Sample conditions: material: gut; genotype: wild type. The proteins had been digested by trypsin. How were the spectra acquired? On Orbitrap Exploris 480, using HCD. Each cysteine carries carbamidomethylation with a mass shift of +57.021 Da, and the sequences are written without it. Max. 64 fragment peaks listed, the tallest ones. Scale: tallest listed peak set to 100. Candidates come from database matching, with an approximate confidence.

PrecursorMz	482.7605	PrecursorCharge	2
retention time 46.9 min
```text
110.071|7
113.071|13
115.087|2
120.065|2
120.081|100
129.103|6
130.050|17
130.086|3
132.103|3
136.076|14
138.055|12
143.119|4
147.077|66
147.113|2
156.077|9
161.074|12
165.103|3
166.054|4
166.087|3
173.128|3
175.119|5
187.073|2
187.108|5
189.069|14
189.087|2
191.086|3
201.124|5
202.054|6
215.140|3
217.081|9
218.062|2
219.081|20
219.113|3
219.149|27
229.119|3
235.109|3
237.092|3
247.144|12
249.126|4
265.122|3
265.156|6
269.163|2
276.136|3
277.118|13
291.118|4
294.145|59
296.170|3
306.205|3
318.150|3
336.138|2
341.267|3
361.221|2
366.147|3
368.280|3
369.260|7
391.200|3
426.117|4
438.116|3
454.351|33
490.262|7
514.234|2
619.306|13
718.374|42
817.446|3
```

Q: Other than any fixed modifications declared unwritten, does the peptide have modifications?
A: None to report.

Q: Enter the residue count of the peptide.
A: 8 residues long.

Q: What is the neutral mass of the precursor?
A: Evaluating 2 × (m/z − 1.00728) gives 963.506 Da.

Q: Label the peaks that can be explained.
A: y1 175.12; y3 361.22; y4 490.26; y5 619.31; y6 718.37; y7 817.45; b2 247.14; a2 219.15; F immonium 120.08

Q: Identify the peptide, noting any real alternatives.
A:
#1 FVVEEVSR (prob. 0.99)

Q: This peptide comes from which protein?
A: Saccharopine dehydrogenase-like oxidoreductase (sccpdha.2, A9JT27), residues 26 to 33; number of other genes with the same peptide: 1.

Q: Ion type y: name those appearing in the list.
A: y1, y3, y4, y5, y6 and y7.

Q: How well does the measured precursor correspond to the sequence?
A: m/z calculated: 482.7585. Resulting error: +4.0 ppm.